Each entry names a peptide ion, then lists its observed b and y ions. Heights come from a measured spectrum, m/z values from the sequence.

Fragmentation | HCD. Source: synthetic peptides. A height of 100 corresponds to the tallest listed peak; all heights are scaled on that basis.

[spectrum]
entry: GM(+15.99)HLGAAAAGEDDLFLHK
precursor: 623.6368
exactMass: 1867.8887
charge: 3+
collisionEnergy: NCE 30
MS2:
147.113 : 22% <y1>
205.064 : 3% <b2>
284.172 : 84% <y2>
327.655 : 18% <b7^2+>
329.208 : 4% <y5^2+>
342.123 : 27% <b3>
363.174 : 34% <b8^2+>
386.721 : 8% <y6^2+>
397.256 : 41% <y3>
398.692 : 9% <b9^2+>
427.203 : 19% <b10^2+>
444.235 : 18% <y7^2+>
455.207 : 25% <b4>
508.756 : 4% <y8^2+>
512.229 : 8% <b5>
537.267 : 37% <y9^2+>
544.324 : 54% <y4>
549.238 : 3% <b12^2+>
572.785 : 18% <y10^2+>
583.266 : 34% <b6>
606.751 : 4% <b13^2+>
608.304 : 9% <y11^2+>
643.822 : 3% <y12^2+>
654.303 : 91% <b7>
657.408 : 38% <y5>
707.852 : 12% <y14^2+>
725.340 : 100% <b8>
764.394 : 3% <y15^2+>
772.435 : 37% <y6>
796.377 : 28% <b9>
832.923 : 11% <y16^2+>
853.398 : 25% <b10>
887.462 : 83% <y7>
1016.505 : 27% <y8>
1073.526 : 90% <y9>
1144.563 : 31% <y10>
1212.495 : 8% <b13>
1215.600 : 3% <y11>

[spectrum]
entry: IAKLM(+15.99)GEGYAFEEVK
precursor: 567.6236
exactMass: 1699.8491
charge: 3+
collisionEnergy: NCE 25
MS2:
147.113 : 8% <y1>
185.128 : 13% <b2>
246.181 : 10% <y2>
326.171 : 9% <y5^2+>
361.690 : 9% <y6^2+>
375.224 : 2% <y3>
380.207 : 13% <b7^2+>
408.718 : 4% <b8^2+>
426.307 : 1% <b4>
443.221 : 9% <y7^2+>
471.732 : 2% <y8^2+>
490.250 : 10% <b9^2+>
504.266 : 20% <y4>
525.768 : 9% <b10^2+>
573.343 : 5% <b5>
630.364 : 1% <b6>
651.335 : 59% <y5>
694.824 : 1% <y12^2+>
722.372 : 75% <y6>
728.345 : 2% <b13^2+>
758.871 : 46% <y13^2+>
794.390 : 100% <y14^2+>
816.428 : 17% <b8>
885.435 : 11% <y7>
942.457 : 33% <y8>
979.492 : 12% <b9>
1050.529 : 7% <b10>
1128.521 : 2% <y10>

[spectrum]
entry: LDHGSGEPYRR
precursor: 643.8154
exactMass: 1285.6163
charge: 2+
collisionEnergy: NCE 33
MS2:
175.119 : 12% <y1>
366.177 : 2% <b3>
461.230 : 2% <y8^2+>
529.760 : 100% <y9^2+>
587.273 : 2% <y10^2+>
591.336 : 6% <y4>
696.295 : 3% <b7>
921.454 : 3% <y8>
1112.512 : 3% <b10>

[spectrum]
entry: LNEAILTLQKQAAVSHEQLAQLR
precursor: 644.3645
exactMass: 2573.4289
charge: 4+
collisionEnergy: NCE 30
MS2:
175.119 : 21% <y1>
228.134 : 62% <b2>
357.177 : 20% <b3>
428.214 : 15% <b4>
487.299 : 10% <y4>
497.775 : 16% <y8^2+>
541.298 : 21% <b5>
600.383 : 11% <y5>
626.344 : 30% <y11^2+>
641.025 : 33% <y17^3+>
661.862 : 18% <y12^2+>
678.720 : 100% <y18^3+>
716.415 : 71% <y19^3+>
725.892 : 15% <y13^2+>
728.441 : 28% <y6>
740.094 : 61% <y20^3+>
755.430 : 8% <b7>
783.108 : 80% <y21^3+>
789.939 : 38% <y14^2+>
790.954 : 8% <b15^2+>
821.122 : 44% <y22^3+>
853.968 : 20% <y15^2+>
857.484 : 25% <y7>
910.510 : 30% <y16^2+>
961.034 : 34% <y17^2+>
994.543 : 11% <y8>
1017.576 : 26% <y18^2+>
1074.118 : 7% <y19^2+>
1081.575 : 18% <y9>